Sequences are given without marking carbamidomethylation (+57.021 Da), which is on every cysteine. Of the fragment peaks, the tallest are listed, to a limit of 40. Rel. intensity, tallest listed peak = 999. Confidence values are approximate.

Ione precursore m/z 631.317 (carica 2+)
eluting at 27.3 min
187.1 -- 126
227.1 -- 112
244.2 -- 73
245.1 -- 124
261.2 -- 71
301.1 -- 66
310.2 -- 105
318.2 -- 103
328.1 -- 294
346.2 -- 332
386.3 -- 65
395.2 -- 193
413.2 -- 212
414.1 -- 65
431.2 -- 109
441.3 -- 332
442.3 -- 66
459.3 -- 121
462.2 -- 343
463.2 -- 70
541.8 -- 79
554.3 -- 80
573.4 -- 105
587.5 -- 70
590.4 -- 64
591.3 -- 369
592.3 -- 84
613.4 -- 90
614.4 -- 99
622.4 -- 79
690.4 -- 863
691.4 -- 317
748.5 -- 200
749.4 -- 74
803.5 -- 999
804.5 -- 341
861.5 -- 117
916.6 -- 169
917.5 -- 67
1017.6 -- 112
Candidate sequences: {"EDTIIVEGSGNK": "99%"}
PTMs: none
Calculated mass: 1260.6198 Da
Intensity explained: 79%
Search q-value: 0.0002
Assigned peaks: 803.5 = y8; 690.4 = y7; 591.3 = y6; 462.2 = y5; 804.5 = y8 M+1; 346.2 = b3; 441.3 = b4-H2O; 691.4 = y7 M+1; 328.1 = b3-H2O; 916.6 = y9; 245.1 = b2; 459.3 = b4; 1017.6 = y10; 227.1 = b2-H2O; 431.2 = a4; 573.4 = y6-H2O; 318.2 = y3 or a3; 592.3 = y6 M+1; 554.3 = b5-H2O; 622.4 = p-H2O 2+; 244.2 = y2-NH3; 261.2 = y2; 463.2 = y5 M+1; 917.5 = y9 M+1; 442.3 = b4-H2O M+1; 301.1 = y3-NH3

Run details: Conditions of this sample: organism: enrichment culture (Acetobacterium wieringae and Comamonas sp.); material: cells; medium: H2/bicarbonate minimal medium; treatment: isoprene; time: 10 days. Cleaved with trypsin. Instrument and fragmentation method: Orbitrap Fusion Lumos, HCD. Fragments were measured at unit resolution, so match them within 0.5 m/z.